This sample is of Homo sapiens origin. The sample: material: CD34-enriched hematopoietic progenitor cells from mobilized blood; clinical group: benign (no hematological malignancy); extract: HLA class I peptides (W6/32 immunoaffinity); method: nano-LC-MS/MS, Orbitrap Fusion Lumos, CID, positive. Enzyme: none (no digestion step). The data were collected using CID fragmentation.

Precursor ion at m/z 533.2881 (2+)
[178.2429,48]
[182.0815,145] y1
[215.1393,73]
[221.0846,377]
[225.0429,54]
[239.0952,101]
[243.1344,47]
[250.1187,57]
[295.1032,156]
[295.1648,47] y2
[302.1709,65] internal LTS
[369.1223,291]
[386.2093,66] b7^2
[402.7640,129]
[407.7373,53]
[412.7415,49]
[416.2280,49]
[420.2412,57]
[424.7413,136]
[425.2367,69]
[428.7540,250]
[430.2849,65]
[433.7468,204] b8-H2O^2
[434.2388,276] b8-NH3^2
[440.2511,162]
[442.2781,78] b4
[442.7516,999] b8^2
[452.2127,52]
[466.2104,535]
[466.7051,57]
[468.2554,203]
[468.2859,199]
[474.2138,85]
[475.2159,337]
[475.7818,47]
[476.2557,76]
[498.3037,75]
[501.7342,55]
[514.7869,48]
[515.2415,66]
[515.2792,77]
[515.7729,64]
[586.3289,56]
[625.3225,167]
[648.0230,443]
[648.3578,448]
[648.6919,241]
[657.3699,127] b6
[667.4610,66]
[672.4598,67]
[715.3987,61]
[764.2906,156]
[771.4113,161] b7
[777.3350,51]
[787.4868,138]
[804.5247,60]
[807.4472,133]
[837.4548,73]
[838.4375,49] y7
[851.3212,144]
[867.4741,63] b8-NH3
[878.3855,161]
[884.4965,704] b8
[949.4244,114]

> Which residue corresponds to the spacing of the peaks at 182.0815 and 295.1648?
With a residue mass of 113.0841, leucine or isoleucine (L/I) matches the gap of 113.0833.

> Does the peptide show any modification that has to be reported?
Nope.

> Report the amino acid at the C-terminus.
Residue: tyrosine (Y).

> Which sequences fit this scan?
#1 ARLTSQNLY [confident, 99%]

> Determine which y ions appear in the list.
y1, y2 and y7.

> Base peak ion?
The ion b8^2 gives the peak at m/z 442.7516; it corresponds to the first 8 residues (ARLTSQNL), charge 2+.

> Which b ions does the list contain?
b4, b6, b7 and b8.